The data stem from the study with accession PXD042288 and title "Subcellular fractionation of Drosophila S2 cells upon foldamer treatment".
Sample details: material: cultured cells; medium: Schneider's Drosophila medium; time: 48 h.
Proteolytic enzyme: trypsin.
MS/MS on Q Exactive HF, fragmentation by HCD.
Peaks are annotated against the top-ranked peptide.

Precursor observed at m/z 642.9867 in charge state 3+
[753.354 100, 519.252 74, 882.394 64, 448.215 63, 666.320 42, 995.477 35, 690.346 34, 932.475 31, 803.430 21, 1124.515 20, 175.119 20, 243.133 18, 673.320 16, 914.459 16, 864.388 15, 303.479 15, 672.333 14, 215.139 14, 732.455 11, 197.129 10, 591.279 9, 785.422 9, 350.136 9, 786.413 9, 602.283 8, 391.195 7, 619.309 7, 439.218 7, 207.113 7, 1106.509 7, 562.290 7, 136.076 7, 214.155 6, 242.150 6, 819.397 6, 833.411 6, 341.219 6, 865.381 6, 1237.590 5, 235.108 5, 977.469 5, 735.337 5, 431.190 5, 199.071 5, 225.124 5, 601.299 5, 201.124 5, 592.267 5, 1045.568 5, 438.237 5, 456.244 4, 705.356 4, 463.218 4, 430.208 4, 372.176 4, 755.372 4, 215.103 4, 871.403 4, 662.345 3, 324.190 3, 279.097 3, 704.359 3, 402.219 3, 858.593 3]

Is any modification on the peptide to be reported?
No, none to report.

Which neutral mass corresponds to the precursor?
By the relation M = (m/z − 1.00728) × 3, M is 1925.938 Da.

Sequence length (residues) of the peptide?
The peptide is 17 residues long.

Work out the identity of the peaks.
y1 +R 175.12 | y3 +SE 391.20 | y4 +G 448.22 | y5 +A 519.25 | y6 +F 666.32 | y7 +S 753.35 | y8 +E 882.39 | y9 +L 995.48 | y10 +E 1124.52 | b2 +QL 242.15 | b3 +V 341.22 | b4 +D 456.24 | b5 +Y 619.31 | b6 +A 690.35 | b7 +I 803.43 | b8 +E 932.48 | b9 +L 1045.57 | y4-18 430.21 | y4-17 431.19 | y7-18 735.34 | y8-18 864.39 | y9-18 977.47 | y10-18 1106.51 | b2-17 225.12 | b3-17 324.19 | b4-18 438.24 | b4-17 439.22 | b5-18 601.30 | b5-17 602.28 | b6-18 672.33 | b6-17 673.32 | b7-18 785.42 | b8-18 914.46 | a2 214.16 | int YA-28 207.11 | int VD 215.10 | int IE-28 215.14 | int YA 235.11 | int IE 243.13 | int DY 279.10 | int DYA 350.14 | int ELE 372.18 | int DYAI 463.22 | Imm-Y 136.08

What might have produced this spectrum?
QLVDYAIELESFAGSER
Conf.: 99%

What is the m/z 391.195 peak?
m/z 391.195 is y3: the last 3 residues (SER), charge 1+.